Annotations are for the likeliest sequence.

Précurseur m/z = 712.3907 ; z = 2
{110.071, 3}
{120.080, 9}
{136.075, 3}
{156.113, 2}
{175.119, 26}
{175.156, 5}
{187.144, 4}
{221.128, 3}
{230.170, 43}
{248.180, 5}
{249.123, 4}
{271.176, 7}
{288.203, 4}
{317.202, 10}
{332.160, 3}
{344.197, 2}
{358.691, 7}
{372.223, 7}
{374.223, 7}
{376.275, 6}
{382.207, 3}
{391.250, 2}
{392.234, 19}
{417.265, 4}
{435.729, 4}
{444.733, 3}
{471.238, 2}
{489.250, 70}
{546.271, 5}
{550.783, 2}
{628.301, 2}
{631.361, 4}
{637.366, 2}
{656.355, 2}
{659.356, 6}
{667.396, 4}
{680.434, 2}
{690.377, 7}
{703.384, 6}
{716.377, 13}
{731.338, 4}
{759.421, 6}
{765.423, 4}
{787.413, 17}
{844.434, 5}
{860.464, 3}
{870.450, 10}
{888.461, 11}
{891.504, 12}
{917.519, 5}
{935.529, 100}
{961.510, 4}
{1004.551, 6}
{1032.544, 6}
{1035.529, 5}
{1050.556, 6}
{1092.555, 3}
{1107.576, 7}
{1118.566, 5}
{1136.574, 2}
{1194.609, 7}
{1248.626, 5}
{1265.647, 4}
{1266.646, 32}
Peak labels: y1 = 175.119, y2 = 288.203, y5 = 637.366, y7 = 765.423, y9 = 935.529, y10 = 1050.556, y11 = 1107.576, b1 = 317.202, b2 = 374.223, b3 = 489.250, b4 = 546.271, b5 = 659.356, b6 = 716.377, b7 = 787.413, b8 = 888.461, b9 = 1035.529, b10 = 1136.574, y2-NH3 = 271.176, y3-NH3 = 372.223, y9-H2O = 917.519, y10-H2O = 1032.544, b3-H2O = 471.238, b8-H2O = 870.450, b10-H2O = 1118.566, a5 = 631.361, a7 = 759.421, a8 = 860.464, parent-H2O²⁺ = 703.384, int TF-CO = 221.128, int TF = 249.123, immonium F = 120.080, cleaved tag = 230.170
Best match: (+229.16)-SGN(+0.98)GLGATFTLR
Reliability: 0.99
Chemical formula: C59[13C]4H103N16[15N]O20
Calculated mass: 1422.7670 Da
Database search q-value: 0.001
Protein match: Large ribosomal subunit protein bL19m (Mrpl19, Q9D338)
Measured neutral mass: 1422.767 Da
Order not fixed by the main ion series: none

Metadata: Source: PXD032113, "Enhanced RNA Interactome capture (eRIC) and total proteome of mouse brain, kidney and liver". Derived from Mus musculus. Sample conditions: strain: C57BL/6J; genotype: wild type. Enzyme used for proteolysis: trypsin. Instrument used: Orbitrap Fusion Lumos.